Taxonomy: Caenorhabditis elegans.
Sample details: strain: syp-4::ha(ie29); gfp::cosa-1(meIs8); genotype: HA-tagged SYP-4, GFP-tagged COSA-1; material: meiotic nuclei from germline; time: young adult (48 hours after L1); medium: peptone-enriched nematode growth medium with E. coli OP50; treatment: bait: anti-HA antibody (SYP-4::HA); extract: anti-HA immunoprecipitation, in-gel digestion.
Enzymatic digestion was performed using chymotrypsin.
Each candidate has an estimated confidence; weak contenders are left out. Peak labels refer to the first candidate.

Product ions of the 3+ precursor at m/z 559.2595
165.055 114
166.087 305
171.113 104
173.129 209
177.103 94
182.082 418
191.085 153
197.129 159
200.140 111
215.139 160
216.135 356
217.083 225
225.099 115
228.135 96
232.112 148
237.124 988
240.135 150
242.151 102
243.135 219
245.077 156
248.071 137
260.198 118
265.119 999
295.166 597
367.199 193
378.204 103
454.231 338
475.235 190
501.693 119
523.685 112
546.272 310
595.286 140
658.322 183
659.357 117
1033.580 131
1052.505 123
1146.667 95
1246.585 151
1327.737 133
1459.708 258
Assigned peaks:
y(1) +Y 182.082
y(3) +KG 367.199
y(4) +S 454.231
y(6) +GF 658.322
b(2) +SC[+57.0215] 248.071
b(4) +KV 475.235
b(5) +A 546.272
b(6) +I 659.357
Candidate: SC[+57.0215]KVAIDEDGFSKGY
ID confidence: 0.99
PTMs: carbamidomethylation on C2 | Formula: C72H110N18O26S | Precursor error: +0.4 ppm | Share of listed intensity explained: 21% | Bond coverage: 8 of 14 | Neutral mass: 1674.757 Da